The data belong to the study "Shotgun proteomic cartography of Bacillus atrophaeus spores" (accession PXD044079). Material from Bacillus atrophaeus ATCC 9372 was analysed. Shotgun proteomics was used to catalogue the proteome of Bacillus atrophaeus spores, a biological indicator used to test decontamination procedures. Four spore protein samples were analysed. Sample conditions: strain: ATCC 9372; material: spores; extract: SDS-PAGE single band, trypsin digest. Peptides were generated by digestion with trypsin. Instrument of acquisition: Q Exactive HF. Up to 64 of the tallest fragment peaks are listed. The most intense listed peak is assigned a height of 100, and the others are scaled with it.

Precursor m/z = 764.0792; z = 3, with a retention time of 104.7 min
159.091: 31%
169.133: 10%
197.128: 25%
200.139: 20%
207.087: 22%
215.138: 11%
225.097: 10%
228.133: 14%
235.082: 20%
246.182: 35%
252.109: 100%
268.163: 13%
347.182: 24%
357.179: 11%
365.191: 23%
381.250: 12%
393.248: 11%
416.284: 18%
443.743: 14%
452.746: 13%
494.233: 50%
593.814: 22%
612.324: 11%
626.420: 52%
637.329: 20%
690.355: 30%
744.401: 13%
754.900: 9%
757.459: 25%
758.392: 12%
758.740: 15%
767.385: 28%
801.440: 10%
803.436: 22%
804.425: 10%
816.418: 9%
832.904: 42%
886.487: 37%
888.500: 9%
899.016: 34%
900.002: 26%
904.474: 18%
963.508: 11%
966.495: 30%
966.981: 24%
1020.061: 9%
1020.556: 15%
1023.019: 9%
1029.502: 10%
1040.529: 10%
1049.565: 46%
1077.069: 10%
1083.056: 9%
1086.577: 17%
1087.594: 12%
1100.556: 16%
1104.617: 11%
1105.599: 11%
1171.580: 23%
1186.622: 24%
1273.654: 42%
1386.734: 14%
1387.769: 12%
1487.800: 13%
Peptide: HNIEPVITISHYEMPLGLVK
Est. probability: 0.99
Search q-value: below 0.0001
Measured neutral mass: 2289.216 Da
Fragment assignments:
159.091: 31% = unassigned
169.133: 10% = internal-PV-CO
197.128: 25% = internal-PV
200.139: 20% = internal-NI-CO
207.087: 22% = internal-SH-H2O
215.138: 11% = internal-IT
225.097: 10% = internal-SH
228.133: 14% = internal-NI
235.082: 20% = b2-NH3
246.182: 35% = y2
252.109: 100% = b2
268.163: 13% = internal-PLG
347.182: 24% = b3-H2O
357.179: 11% = unassigned
365.191: 23% = b3
381.250: 12% = internal-PLGL
393.248: 11% = unassigned
416.284: 18% = y4
443.743: 14% = b8-H2O++
452.746: 13% = b8++
494.233: 50% = b4
593.814: 22% = y10++
612.324: 11% = b11-H2O++
626.420: 52% = y6
637.329: 20% = y11++
690.355: 30% = b6
744.401: 13% = y13++
754.900: 9% = unassigned
757.459: 25% = y7
758.392: 12% = precursor-NH3+++
758.740: 15% = unassigned
767.385: 28% = b13++
801.440: 10% = unassigned
803.436: 22% = b7
804.425: 10% = unassigned
816.418: 9% = unassigned
832.904: 42% = b14++
886.487: 37% = unassigned
888.500: 9% = unassigned
899.016: 34% = unassigned
900.002: 26% = unassigned
904.474: 18% = b8
963.508: 11% = y17++
966.495: 30% = unassigned
966.981: 24% = unassigned
1020.061: 9% = y18++
1020.556: 15% = y18++ 13C
1023.019: 9% = b18++
1029.502: 10% = unassigned
1040.529: 10% = unassigned
1049.565: 46% = y9
1077.069: 10% = unassigned
1083.056: 9% = unassigned
1086.577: 17% = b10-H2O
1087.594: 12% = unassigned
1100.556: 16% = unassigned
1104.617: 11% = unassigned
1105.599: 11% = unassigned
1171.580: 23% = unassigned
1186.622: 24% = y10
1273.654: 42% = y11
1386.734: 14% = y12
1387.769: 12% = unassigned
1487.800: 13% = y13